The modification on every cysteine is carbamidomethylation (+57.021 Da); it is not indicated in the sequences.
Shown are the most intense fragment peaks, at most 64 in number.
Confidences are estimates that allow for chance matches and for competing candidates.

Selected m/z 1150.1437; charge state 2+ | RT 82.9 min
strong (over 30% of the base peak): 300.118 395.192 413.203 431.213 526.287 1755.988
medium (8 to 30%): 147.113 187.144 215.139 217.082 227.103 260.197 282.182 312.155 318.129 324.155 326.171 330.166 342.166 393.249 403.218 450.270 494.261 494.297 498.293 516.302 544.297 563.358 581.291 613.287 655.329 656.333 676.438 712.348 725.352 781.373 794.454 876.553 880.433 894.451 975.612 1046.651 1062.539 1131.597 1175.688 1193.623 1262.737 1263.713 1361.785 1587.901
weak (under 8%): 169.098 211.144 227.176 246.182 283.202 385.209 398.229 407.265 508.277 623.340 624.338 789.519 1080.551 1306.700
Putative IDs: {"LTDTLPAPEVSEAVSLILGFVK": 0.99}
Modifications: none
Elemental formula: C106H175N23O33
Calculated mass: 2298.2723 Da
Precursor mass error: +0.3 ppm
Backbone bonds with an ion: 18 of 21
Protein match: WD repeat- and FYVE domain-containing protein 4 (WDFY4, Q6ZS81)
Taxon: Homo sapiens
Stretches of unproven order: L1-T2, P6-A7, P8-E9
Explained peaks:
147.11	y1
246.18	y2
393.25	y3
450.27	y4
563.36	y5
676.44	y6
789.52	y7
876.55	y8
975.61	y9
1046.65	y10
1175.69	y11
1262.74	y12
1361.79	y13
1587.90	y15
794.45	y15++
1755.99	y17
215.14	b2
330.17	b3
431.21	b4
544.30	b5
312.16	b3-H2O
413.20	b4-H2O
526.29	b5-H2O
623.34	b6-H2O
187.14	a2
403.22	a4
516.30	a5
169.10	internal PA
211.14	internal LP
217.08	internal TD
227.10	internal PE
227.18	internal LI
282.18	internal LPA
300.12	internal TDT-H2O
318.13	internal TDT
326.17	internal PEV
395.19	internal PAPE
494.26	internal PAPEV
581.29	internal PAPEVS
613.29	internal PEVSEA

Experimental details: The sample was obtained from Homo sapiens. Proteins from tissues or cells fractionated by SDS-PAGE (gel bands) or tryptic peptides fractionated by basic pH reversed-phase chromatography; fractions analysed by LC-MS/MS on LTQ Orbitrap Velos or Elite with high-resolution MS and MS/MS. The sample was digested using trypsin. The data were collected using HCD fragmentation.